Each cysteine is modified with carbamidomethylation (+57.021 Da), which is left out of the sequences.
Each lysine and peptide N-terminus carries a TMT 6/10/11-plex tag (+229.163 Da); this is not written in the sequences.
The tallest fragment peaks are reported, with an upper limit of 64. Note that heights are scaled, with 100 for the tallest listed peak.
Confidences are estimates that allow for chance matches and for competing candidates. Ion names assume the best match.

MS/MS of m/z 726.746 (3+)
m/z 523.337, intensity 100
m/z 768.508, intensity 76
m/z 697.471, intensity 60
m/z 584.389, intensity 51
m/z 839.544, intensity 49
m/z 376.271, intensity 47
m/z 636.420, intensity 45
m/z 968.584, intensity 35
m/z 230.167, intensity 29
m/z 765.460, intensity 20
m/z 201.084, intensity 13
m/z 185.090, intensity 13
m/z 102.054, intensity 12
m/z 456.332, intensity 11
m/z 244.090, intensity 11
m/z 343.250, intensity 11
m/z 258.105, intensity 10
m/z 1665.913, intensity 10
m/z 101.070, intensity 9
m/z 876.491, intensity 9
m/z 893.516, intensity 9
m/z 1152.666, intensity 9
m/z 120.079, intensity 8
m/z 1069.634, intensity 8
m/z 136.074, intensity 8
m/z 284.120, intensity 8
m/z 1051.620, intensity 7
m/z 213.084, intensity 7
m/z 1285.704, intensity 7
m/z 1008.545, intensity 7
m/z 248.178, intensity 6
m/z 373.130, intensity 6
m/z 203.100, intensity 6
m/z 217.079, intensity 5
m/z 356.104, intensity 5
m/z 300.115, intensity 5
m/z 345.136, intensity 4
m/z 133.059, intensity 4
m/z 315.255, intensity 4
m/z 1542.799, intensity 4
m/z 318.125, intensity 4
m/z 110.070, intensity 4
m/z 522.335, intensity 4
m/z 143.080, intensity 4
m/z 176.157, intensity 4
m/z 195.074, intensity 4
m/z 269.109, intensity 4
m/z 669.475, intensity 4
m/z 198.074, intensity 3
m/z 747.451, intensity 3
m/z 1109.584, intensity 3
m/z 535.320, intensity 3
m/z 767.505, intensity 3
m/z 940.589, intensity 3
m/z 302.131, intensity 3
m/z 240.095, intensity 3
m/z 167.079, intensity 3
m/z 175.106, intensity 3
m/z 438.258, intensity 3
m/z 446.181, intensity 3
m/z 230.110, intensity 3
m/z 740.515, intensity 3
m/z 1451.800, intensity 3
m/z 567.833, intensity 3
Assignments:
  101.070 immonium Q
  102.054 immonium E
  120.079 immonium F
  143.080 int AA
  175.106 int TT-CO
  185.090 int TT-H2O
  201.084 int AE
  203.100 int TT
  217.079 int TD
  230.110 int QE-CO
  230.167 intact tag
  240.095 int QE-H2O
  244.090 int DQ
  258.105 int QE
  284.120 int AET-H2O
  300.115 int TTD-H2O
  302.131 int AET
  315.255 a1
  318.125 int TTD
  343.250 b1
  345.136 int TDQ
  373.130 int DQE
  376.271 y1
  438.258 y5-H2O++
  446.181 int TTDQ
  456.332 b2
  523.337 y2
  584.389 b3
  636.420 y3
  669.475 a4
  697.471 b4
  740.515 a5
  747.451 y4-H2O
  765.460 y4
  768.508 b5
  839.544 b6
  876.491 y5-NH3
  893.516 y5
  940.589 a7
  968.584 b7
  1008.545 y6
  1051.620 b8-H2O
  1069.634 b8
  1109.584 y7
  1152.666 b9-H2O
  1285.704 b10
  1542.799 b12
Best candidate: ILQLAAETTDQEIFK
Probability correct: 99%
Formula: C93[13C]8H166N20[15N]2O30
Calculated mass: 2177.2349 Da
Share of listed intensity explained: 91%
Organism: Nematostella vectensis
Observed mass: 2177.216 Da
Stretches of unproven order: none

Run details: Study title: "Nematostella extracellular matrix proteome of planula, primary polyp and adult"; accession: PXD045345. The sample was sourced from Nematostella vectensis. Digestion enzyme: trypsin. Acquisition was done on Q Exactive.